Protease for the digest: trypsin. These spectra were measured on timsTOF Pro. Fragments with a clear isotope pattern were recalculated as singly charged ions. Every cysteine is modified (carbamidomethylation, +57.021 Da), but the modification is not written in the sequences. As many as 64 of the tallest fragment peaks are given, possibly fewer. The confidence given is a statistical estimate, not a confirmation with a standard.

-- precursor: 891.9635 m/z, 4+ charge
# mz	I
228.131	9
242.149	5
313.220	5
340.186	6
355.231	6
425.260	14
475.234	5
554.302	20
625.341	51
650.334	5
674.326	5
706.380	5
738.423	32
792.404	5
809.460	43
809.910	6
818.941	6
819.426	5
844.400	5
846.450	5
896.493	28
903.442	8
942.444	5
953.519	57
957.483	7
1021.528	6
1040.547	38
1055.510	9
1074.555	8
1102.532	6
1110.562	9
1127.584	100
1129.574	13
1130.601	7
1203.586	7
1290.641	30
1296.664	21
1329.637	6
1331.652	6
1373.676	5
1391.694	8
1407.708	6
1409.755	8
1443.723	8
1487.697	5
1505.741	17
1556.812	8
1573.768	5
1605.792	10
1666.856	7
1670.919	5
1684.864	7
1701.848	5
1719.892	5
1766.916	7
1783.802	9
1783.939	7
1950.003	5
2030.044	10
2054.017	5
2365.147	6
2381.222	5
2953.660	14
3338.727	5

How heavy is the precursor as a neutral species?
First m/z − 1.00728, then × 4: 3563.825 Da.

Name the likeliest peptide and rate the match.
VQIGALTYSNHPEILFYLNTYSSGSAIAEHLR
Confidence: firm

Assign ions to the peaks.
425.260: y3, 554.302: y4, 625.341: y5, 738.423: y6, 809.460: y7, 896.493: y8, 953.519: y9, 1040.547: y10, 1127.584: y11, 1290.641: y12, 1391.694: y13, 1505.741: y14, 809.910: y15^2+, 1021.528: y18^2+, 2381.222: y21, 228.131: b2, 818.941: b15^2+, 1783.939: b16, 1110.562: y11-17, 1373.676: y13-18, 1487.697: y14-18, 1766.916: b16-17, 1129.574: b20-17^2+, 313.220: a3, 242.149: QI internal, 340.186: PEI internal, 355.231: IGAL internal

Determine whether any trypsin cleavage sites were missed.
No site was missed.